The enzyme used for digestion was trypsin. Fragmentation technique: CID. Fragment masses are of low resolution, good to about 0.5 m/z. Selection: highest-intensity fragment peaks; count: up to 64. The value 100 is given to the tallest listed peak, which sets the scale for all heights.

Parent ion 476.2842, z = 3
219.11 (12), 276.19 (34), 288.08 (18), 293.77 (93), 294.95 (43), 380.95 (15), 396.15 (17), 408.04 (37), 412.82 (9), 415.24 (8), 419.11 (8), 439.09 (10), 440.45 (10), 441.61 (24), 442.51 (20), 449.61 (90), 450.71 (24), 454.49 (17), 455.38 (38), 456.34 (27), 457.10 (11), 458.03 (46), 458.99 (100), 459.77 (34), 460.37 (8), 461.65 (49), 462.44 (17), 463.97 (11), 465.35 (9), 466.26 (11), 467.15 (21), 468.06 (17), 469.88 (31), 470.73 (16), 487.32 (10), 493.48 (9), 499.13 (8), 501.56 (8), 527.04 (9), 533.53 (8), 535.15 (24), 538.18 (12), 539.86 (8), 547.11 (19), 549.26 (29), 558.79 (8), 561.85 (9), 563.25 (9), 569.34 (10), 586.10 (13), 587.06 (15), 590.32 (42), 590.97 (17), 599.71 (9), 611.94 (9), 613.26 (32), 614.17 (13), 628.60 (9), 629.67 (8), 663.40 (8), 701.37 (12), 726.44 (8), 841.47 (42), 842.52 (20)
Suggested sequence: RLEVDIDIK[Carbamidomethyl]IR (low)
Observed mass: 1425.831 Da
Identified fragments:
m/z 288.08: y_2
m/z 293.77: y_4^2
m/z 408.04: y_6^2
m/z 455.38: y_3-H2O
m/z 465.35: y_7^2
m/z 569.34: y_4-NH3
m/z 613.26: b_5
m/z 614.17: b_5 13C
m/z 701.37: y_5
m/z 726.44: b_6
m/z 841.47: b_7
m/z 842.52: b_7 13C